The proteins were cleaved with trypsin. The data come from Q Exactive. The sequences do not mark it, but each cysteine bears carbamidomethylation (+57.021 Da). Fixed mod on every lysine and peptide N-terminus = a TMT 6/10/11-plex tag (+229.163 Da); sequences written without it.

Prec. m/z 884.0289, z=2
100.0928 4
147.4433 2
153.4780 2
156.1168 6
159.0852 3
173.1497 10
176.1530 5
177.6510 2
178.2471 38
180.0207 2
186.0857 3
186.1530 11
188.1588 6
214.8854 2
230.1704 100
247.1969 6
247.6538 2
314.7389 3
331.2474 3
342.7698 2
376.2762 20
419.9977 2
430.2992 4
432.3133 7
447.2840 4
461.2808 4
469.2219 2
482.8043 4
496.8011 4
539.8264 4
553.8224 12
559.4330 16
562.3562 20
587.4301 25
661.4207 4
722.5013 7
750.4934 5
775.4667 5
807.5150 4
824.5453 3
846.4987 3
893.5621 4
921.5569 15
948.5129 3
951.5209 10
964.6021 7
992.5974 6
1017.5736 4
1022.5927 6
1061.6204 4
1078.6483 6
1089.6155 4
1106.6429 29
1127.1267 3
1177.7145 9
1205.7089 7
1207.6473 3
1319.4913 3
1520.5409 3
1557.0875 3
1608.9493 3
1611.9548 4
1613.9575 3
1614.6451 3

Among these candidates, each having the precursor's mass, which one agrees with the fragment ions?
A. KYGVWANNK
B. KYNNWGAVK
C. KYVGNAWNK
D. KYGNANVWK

The answer is KYGNANVWK, option D.

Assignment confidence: high, 99%
Annotation: 376.2762: y1 +K, 562.3562: y2 +W, 661.4207: y3 +V, 775.4667: y4 +N, 846.4987: y5 +A, 1017.5736: y7 +GN, 587.4301: b1 +K, 750.4934: b2 +Y, 807.5150: b3 +G, 921.5569: b4 +N, 461.2808: b4^2, 992.5974: b5 +A, 496.8011: b5^2, 1106.6429: b6 +N, 553.8224: b6^2, 1205.7089: b7 +V, 1089.6155: b6-NH3, 559.4330: a1, 722.5013: a2, 893.5621: a4, 964.6021: a5, 1078.6483: a6, 1177.7145: a7, 230.1704: cleaved tag